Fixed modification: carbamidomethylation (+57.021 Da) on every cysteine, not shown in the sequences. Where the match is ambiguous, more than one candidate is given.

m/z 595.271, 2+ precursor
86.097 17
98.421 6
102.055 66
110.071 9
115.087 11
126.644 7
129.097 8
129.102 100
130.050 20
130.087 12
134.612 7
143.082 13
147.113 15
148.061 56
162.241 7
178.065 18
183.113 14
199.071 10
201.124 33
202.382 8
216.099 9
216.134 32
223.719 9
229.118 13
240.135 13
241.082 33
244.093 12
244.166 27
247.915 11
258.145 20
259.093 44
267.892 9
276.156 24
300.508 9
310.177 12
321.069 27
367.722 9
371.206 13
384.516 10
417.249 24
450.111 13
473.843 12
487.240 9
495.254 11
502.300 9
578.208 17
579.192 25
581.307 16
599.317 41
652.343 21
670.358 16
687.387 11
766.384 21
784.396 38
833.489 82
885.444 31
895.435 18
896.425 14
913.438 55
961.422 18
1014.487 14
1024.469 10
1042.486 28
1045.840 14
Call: EVVRN[Deamidated]ANEEE [99%]
Formula: C47H76N14O22
Monoisotopic mass: 1188.5259 Da
Precursor neutral mass: 1188.527 Da
Stretches of unproven order: E1-V2, V3-N5
Annotation: 102.055 = a1 | 148.061 = y1 | 913.438 = b8 | 259.093 = y2-H2O | 599.317 = b5 | 784.396 = b7 | 201.124 = a2 | 885.444 = a8 | 1042.486 = b9 | 766.384 = b7-H2O | 652.343 = b6-H2O | 130.050 = y1-H2O | 961.422 = y8 | 895.435 = b8-H2O | 670.358 = b6 | 581.307 = b5-H2O | 896.425 = b8-H2O isotope | 1014.487 = a9 | 371.206 = internal VRN[Deamidated] | 229.118 = b2 | 244.093 = internal NE | 310.177 = b3-H2O | 1024.469 = b9-H2O | 216.099 = internal NE-CO

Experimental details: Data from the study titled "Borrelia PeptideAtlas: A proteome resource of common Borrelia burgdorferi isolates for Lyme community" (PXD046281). Sample organism: Borreliella burgdorferi.